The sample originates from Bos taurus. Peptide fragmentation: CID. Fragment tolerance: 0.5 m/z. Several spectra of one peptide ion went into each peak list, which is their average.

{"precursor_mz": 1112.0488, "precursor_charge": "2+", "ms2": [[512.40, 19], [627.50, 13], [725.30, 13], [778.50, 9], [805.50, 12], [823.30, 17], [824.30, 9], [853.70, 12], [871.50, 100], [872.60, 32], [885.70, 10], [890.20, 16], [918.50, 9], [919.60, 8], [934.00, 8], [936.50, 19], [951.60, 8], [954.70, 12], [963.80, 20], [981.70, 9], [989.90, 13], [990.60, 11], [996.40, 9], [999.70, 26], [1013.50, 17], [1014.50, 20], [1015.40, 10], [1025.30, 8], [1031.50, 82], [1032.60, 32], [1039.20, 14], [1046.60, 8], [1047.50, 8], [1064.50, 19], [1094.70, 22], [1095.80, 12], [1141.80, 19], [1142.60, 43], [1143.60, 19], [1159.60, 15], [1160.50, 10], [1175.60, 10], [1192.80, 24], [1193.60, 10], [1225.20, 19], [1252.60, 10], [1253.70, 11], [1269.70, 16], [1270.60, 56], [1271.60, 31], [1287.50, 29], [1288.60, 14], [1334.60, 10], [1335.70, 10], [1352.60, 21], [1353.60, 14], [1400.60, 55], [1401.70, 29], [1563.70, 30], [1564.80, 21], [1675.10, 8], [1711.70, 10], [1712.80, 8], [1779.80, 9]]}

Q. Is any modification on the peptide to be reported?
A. Yes. Modification entry: carbamidomethylation on C11.

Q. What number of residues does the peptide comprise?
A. Number of residues: 18.

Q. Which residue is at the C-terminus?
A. Lysine, K.

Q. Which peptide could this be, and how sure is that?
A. LIAFSQYLQQC[Carbamidomethyl]PFDEHVK
Probability correct: 0.99

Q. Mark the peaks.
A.
ion	m/z
y4	512.40
y5	627.50
b7-18	805.50
b7	823.30
b7 isotope	824.30
y7	871.50
y7 isotope	872.60
y14^2	890.20
b8-18	918.50
b8	936.50
y8-18	1013.50
y8-17	1014.50
y8-17 isotope	1015.40
y8	1031.50
y8 isotope	1032.60
b17^2	1039.20
b9-18 or y17-18^2	1046.60
b9	1064.50
y9	1159.60
y9 isotope	1160.50
b10-17	1175.60
b10	1192.80
y10-17	1270.60
y10-17 isotope	1271.60
y10	1287.50
y10 isotope	1288.60
b11-18	1334.60
b11-18 isotope	1335.70
b11	1352.60
b11 isotope	1353.60
y11	1400.60
y11 isotope	1401.70
y12	1563.70
y12 isotope	1564.80
b14	1711.70
b14 isotope	1712.80

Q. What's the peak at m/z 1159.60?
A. m/z 1159.60 = y9; the last 9 residues (QCPFDEHVK), charge 1+.